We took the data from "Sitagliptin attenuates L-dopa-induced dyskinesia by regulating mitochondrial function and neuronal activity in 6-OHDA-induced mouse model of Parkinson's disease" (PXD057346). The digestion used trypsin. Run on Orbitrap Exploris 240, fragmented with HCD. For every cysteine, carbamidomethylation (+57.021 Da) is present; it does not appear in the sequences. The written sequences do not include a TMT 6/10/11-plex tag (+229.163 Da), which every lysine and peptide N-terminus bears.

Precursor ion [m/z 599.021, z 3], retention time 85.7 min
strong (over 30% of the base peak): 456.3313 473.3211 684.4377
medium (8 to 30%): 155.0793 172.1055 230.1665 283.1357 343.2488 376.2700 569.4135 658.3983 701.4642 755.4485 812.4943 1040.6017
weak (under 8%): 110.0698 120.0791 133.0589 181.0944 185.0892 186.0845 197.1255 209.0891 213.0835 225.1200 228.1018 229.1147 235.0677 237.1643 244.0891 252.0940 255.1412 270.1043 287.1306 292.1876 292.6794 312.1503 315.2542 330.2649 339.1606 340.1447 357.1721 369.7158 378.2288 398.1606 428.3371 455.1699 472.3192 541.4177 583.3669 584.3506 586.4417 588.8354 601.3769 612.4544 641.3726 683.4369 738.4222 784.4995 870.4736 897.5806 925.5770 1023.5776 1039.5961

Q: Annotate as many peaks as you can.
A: 155.0793 [PG internal], 185.0892 [DP-CO internal], 186.0845 [GQ internal], 213.0835 [DP internal], 229.1147 [LD internal], 230.1665 [whole tag], 237.1643 [y2²⁺], 244.0891 [DQ internal], 270.1043 [DPG internal], 283.1357 [PGQ internal], 292.6794 [y3-NH3²⁺], 315.2542 [a1], 343.2488 [b1], 357.1721 [LDQ internal], 369.7158 [y5-NH3²⁺], 376.2700 [y1], 378.2288 [y5²⁺], 398.1606 [DPGQ internal], 428.3371 [a2], 456.3313 [b2], 473.3211 [y2], 541.4177 [a3], 569.4135 [b3], 583.3669 [y3-H2O], 584.3506 [y3-NH3], 601.3769 [y3], 641.3726 [y4-NH3], 658.3983 [y4], 684.4377 [b4], 738.4222 [y5-NH3], 755.4485 [y5], 784.4995 [a5], 812.4943 [b5], 870.4736 [y6], 897.5806 [a6], 925.5770 [b6], 1023.5776 [b7-NH3], 1040.6017 [b7]

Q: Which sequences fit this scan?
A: LILDQLDPGQPK, probability 99%

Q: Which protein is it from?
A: Protein broad-minded (Tbc1d32, Q3URV1), residues 173 to 184.

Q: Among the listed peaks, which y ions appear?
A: y1, y2, y3, y4, y5 and y6.

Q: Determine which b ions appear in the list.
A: b1, b2, b3, b4, b5, b6 and b7.

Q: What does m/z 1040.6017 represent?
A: m/z 1040.6017 is assigned as b7, that is, the first 7 residues (LILDQLD), charge 1+.